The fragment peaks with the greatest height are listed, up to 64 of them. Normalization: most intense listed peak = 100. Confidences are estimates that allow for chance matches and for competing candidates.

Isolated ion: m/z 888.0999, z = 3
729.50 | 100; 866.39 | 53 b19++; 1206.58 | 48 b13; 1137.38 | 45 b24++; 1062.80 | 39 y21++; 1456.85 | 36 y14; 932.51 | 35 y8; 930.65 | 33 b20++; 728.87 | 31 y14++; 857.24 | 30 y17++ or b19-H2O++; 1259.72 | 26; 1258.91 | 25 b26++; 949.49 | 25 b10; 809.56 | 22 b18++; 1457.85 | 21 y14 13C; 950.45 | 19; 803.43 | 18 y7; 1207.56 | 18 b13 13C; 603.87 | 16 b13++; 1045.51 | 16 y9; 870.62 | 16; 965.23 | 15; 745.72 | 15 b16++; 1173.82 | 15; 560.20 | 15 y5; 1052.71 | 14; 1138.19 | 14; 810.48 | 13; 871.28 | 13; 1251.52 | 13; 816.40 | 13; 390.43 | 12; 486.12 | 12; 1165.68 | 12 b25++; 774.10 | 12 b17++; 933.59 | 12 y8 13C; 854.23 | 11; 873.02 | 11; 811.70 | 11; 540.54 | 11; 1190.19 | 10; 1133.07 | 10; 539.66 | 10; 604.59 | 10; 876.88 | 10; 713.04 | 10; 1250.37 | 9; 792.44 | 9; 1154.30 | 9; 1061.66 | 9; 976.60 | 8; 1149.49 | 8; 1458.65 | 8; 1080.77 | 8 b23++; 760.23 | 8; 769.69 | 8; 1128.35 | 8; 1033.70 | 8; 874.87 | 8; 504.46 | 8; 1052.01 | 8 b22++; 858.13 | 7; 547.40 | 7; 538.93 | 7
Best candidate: THGAGDPSLIGAEPEGGAIEDQGLGWK - 0.99
Mods: none; Theoretical neutral mass: 2661.2671 Da; Error: +4.1 ppm; Bonds covered: 13 of 26; Species: Rhizobium leguminosarum; Measured neutral mass: 2661.278 Da

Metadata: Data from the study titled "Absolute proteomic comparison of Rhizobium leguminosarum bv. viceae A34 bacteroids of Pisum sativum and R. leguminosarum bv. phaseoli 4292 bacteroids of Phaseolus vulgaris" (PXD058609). Recorded for this sample: material: root nodule bacteroids. Digestion was done with trypsin. Precursors were fragmented using CID; instrument: LTQ Orbitrap. Expect fragment mass errors of up to 0.5 m/z.